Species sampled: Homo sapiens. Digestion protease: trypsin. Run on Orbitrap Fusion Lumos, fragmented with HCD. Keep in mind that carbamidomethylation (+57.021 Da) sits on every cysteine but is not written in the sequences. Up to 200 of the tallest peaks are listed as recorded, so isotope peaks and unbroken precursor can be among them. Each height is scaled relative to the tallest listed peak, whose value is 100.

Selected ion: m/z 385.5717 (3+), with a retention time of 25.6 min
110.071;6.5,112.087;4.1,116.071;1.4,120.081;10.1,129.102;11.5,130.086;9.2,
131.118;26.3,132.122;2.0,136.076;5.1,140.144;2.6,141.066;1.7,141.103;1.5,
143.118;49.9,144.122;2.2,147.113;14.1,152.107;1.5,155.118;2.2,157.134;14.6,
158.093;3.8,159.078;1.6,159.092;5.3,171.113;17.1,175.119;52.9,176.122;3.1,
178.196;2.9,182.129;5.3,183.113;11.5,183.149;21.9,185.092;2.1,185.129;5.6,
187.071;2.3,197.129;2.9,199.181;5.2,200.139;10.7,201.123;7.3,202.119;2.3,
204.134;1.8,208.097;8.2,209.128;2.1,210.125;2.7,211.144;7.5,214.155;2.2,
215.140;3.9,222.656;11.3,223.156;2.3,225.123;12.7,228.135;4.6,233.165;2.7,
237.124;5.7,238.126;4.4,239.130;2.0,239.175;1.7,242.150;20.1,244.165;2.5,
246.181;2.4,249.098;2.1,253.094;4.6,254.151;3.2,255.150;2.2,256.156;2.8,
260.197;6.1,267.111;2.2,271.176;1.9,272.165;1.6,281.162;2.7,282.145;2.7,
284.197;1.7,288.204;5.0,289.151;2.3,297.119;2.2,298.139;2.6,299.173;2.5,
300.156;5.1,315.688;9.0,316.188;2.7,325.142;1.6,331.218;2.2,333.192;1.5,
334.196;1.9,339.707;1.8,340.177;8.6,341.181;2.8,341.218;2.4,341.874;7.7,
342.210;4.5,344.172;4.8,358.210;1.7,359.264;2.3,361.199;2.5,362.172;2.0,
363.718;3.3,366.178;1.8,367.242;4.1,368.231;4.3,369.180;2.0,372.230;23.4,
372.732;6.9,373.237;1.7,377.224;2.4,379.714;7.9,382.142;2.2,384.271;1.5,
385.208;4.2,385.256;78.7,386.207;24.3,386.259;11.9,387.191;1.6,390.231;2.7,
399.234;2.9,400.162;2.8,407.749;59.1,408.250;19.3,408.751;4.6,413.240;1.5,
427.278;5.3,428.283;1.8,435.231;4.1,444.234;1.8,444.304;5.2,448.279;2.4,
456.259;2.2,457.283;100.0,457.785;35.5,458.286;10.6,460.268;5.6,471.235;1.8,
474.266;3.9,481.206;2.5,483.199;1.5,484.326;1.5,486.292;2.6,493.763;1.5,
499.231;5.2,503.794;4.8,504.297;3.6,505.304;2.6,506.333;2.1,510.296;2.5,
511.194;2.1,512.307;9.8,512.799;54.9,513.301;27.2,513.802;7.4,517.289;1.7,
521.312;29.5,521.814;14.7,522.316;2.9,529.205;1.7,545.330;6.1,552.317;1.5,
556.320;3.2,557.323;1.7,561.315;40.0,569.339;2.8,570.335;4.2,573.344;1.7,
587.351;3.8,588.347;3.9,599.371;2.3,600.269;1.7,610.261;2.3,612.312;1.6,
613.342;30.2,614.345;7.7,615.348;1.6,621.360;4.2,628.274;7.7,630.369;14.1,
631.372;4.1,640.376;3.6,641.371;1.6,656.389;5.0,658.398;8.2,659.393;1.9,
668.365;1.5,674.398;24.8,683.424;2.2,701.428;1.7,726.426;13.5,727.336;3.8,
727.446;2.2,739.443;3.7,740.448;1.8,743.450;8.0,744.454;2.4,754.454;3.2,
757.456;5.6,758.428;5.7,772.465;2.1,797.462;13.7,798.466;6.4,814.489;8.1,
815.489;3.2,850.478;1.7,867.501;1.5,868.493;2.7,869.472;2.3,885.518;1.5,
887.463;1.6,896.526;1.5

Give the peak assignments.
ion	m/z
y1	175.12
y2	331.22
y3	444.30
y3(2+)	222.66
y4	573.34
y5	630.37
y5(2+)	315.69
y6	743.45
y6(2+)	372.23
y7	814.49
y7(2+)	407.75
y8(2+)	457.28
y9(2+)	521.31
b2	242.15
b3	341.22
y1-17	158.09
y3-17	427.28
y4-17	556.32
y5-17	613.34
y6-17	726.43
y6-17(2+)	363.72
y7-17	797.46
y7-17(2+)	399.23
y8-17	896.53
y8-18(2+)	448.28
y9-18(2+)	512.31
y9-17(2+)	512.80
b2-17	225.12
a2	214.16
internal-VA-28	143.12
internal-AL-28	157.13
internal-GE-28	159.08
internal-VA	171.11
internal-AL	185.13
internal-GE	187.07
internal-QV-28	200.14
internal-QV	228.14
internal-LGE-18	282.15
internal-VAL	284.20
internal-QVA	299.17
internal-LGE	300.16
internal-LGEL	413.24
internal-GELR	456.26
immonium R-17	112.09
internal-VA-28 13C	144.12
y1 13C	176.12
y3(2+) 13C	223.16
y5(2+) 13C	316.19
y6(2+) 13C	372.73
y6(2+) 13C2	373.24
y7(2+) 13C	408.25
y7(2+) 13C2	408.75
y3-17 13C	428.28
y8(2+) 13C	457.79
y8(2+) 13C2	458.29
y9-17(2+) 13C	513.30
y9-17(2+) 13C2	513.80
y9(2+) 13C	521.81
y9(2+) 13C2	522.32
y4-17 13C	557.32
y5-17 13C	614.35
y5-17 13C2	615.35
y5 13C	631.37
y6 13C	744.45
y7-17 13C	798.47
y7 13C	815.49

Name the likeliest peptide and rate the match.
LQVALGELRR
Match confidence: almost certain

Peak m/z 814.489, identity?
The signal at m/z 814.489 is annotated y7: the last 7 residues (ALGELRR), charge 1+.